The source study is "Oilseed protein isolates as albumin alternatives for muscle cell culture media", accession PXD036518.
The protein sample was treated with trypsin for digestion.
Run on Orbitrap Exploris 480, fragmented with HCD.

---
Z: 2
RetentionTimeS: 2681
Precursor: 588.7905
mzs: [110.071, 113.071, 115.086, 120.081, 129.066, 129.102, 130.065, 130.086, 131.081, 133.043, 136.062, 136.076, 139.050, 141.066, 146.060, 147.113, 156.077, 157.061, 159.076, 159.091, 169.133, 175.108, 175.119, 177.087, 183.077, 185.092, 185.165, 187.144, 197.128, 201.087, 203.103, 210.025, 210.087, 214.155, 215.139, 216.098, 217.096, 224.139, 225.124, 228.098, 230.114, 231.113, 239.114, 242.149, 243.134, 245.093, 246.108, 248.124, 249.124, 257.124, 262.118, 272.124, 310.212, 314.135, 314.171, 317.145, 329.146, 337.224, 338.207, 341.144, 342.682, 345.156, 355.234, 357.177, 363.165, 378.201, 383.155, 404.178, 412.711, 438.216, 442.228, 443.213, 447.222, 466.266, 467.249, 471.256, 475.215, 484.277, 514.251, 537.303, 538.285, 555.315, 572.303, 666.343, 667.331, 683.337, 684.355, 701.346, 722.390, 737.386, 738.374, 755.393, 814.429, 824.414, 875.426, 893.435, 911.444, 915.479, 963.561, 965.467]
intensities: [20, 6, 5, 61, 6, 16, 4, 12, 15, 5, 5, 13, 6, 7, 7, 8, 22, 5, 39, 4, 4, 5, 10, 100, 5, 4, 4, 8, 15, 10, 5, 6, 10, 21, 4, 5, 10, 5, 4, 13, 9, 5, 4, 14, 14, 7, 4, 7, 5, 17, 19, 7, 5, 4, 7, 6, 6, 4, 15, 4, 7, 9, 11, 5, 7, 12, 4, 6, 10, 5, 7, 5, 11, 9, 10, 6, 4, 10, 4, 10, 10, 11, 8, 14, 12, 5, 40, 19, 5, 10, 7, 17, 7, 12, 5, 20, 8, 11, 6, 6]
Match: QLLEAEASSASA
Conf.: 99%
PTMs: none | Molecular formula: C48H81N13O21 | Calculated monoisotopic mass: 1175.5670 Da | Share of listed intensity explained: 43% | Order taken from the database: Q1-L2, S11-A12
Peak annotations: 177.087 -> y2, 248.124 -> y3, 242.149 -> b2, 355.234 -> b3, 484.277 -> b4, 555.315 -> b5, 684.355 -> b6, 755.393 -> b7, 159.076 -> y2-H2O, 230.114 -> y3-H2O, 317.145 -> y4-H2O, 404.178 -> y5-H2O, 475.215 -> y6-H2O, 224.139 -> b2-H2O, 225.124 -> b2-NH3, 337.224 -> b3-H2O, 338.207 -> b3-NH3, 466.266 -> b4-H2O, 467.249 -> b4-NH3, 537.303 -> b5-H2O, 538.285 -> b5-NH3, 666.343 -> b6-H2O, 667.331 -> b6-NH3, 737.386 -> b7-H2O, 738.374 -> b7-NH3, 824.414 -> b8-H2O, 911.444 -> b9-H2O, 214.155 -> a2, 228.098 -> int. ASS-H2O, 246.108 -> int. ASS, 272.124 -> int. AEA, 314.171 -> int. LEA, 443.213 -> int. LEAE